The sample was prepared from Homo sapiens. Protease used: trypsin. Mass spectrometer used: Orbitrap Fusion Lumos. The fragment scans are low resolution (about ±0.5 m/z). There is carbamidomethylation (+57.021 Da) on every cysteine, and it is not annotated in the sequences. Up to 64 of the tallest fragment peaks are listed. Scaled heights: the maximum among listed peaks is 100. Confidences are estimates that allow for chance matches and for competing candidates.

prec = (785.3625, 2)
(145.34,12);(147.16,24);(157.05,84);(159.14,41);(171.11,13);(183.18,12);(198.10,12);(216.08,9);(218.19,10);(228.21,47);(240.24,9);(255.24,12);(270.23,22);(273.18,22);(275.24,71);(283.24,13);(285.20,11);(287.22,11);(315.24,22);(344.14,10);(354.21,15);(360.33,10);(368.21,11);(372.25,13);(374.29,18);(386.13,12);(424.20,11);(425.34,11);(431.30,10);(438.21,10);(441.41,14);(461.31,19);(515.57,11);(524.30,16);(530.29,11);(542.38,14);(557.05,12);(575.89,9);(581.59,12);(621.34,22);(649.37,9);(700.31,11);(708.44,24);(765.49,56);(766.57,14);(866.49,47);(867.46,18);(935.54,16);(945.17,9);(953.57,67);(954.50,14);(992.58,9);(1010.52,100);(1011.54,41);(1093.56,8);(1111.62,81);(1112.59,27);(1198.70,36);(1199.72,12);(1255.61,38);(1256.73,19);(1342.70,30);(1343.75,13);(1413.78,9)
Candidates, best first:
- GVASGSTGSTGSCSVGAK (prob. 99%)
Formula: C60H104N20O27S
Calculated monoisotopic mass: 1568.7100 Da
Precursor error: +0.3 ppm
Intensity explained: 73%
Cleavage: one end was not made by the enzyme
Order not fixed by the main ion series: G1-V2
Fragment assignments:
(145.34,12) "?";(147.16,24) "y1";(157.05,84) "b2";(159.14,41) "?";(171.11,13) "?";(183.18,12) "?";(198.10,12) "?";(216.08,9) "?";(218.19,10) "y2";(228.21,47) "b3";(240.24,9) "?";(255.24,12) "?";(270.23,22) "?";(273.18,22) "?";(275.24,71) "y3";(283.24,13) "?";(285.20,11) "?";(287.22,11) "a4";(315.24,22) "b4";(344.14,10) "?";(354.21,15) "b5-H2O";(360.33,10) "?";(368.21,11) "?";(372.25,13) "b5";(374.29,18) "y4";(386.13,12) "?";(424.20,11) "?";(425.34,11) "?";(431.30,10) "a6";(438.21,10) "?";(441.41,14) "?";(461.31,19) "y5";(515.57,11) "?";(524.30,16) "?";(530.29,11) "?";(542.38,14) "b7-H2O";(557.05,12) "?";(575.89,9) "?";(581.59,12) "?";(621.34,22) "y6";(649.37,9) "?";(700.31,11) "?";(708.44,24) "y7";(765.49,56) "y8";(766.57,14) "y8 13C";(866.49,47) "y9";(867.46,18) "y9 13C";(935.54,16) "y10-H2O";(945.17,9) "?";(953.57,67) "y10";(954.50,14) "y10 13C";(992.58,9) "?";(1010.52,100) "y11";(1011.54,41) "y11 13C";(1093.56,8) "y12-H2O";(1111.62,81) "y12";(1112.59,27) "y12 13C";(1198.70,36) "y13";(1199.72,12) "y13 13C";(1255.61,38) "y14";(1256.73,19) "y14 13C";(1342.70,30) "y15";(1343.75,13) "y15 13C";(1413.78,9) "y16"